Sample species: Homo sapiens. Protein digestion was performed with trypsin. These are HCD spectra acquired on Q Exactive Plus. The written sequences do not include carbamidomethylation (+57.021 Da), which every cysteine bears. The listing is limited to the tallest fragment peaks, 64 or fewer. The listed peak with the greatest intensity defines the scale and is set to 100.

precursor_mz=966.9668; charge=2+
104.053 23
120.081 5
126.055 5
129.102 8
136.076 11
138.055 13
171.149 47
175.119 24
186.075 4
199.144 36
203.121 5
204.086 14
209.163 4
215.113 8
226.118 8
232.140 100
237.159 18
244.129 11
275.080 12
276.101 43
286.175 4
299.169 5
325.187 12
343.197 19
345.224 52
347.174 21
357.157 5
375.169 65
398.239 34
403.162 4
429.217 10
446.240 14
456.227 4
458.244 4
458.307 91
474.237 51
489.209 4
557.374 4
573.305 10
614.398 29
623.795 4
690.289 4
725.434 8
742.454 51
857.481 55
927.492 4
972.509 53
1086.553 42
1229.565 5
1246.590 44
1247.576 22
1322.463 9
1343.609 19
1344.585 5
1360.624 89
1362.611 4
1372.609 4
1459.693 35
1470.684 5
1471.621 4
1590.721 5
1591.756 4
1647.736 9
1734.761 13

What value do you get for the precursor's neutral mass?
1931.919 Da, from (m/z − 1.00728) × 2.

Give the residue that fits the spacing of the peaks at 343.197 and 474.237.
The two peaks differ by 131.040; this matches methionine (M), residue mass 131.040.

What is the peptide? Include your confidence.
VVSGMVNCNDDQGVLLGR
Match confidence: confident, 99%
Close rivals: none close

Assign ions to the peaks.
104.053: Imm-M
171.149: a2
175.119: y1
199.144: b2
215.113: y2-17
226.118: int. VSG-18
232.140: y2
244.129: int. VSG
275.080: int. NC
276.101: int. SGM
286.175: b3
325.187: b4-18
343.197: b4
345.224: y3
375.169: int. VSGM
398.239: int. QGVL
446.240: a5
456.227: b5-18
458.307: y4
474.237: b5
557.374: y5
573.305: b6
614.398: y6
623.795: y11^2+
725.434: y7-17
742.454: y7
857.481: y8
972.509: y9
1086.553: y10
1229.565: y11-17
1246.590: y11
1343.609: y12-17
1360.624: y12
1459.693: y13
1590.721: y14

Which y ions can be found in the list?
y1, y2, y3, y4, y5, y6, y7, y8, y9, y10, y11, y12, y13 and y14.

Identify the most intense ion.
The annotation at m/z 232.140 is y2, which stands for the last 2 residues (GR), charge 1+.

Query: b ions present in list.
b2, b3, b4, b5 and b6.

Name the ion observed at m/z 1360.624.
The signal at m/z 1360.624 is annotated y12: the last 12 residues (NCNDDQGVLLGR), charge 1+.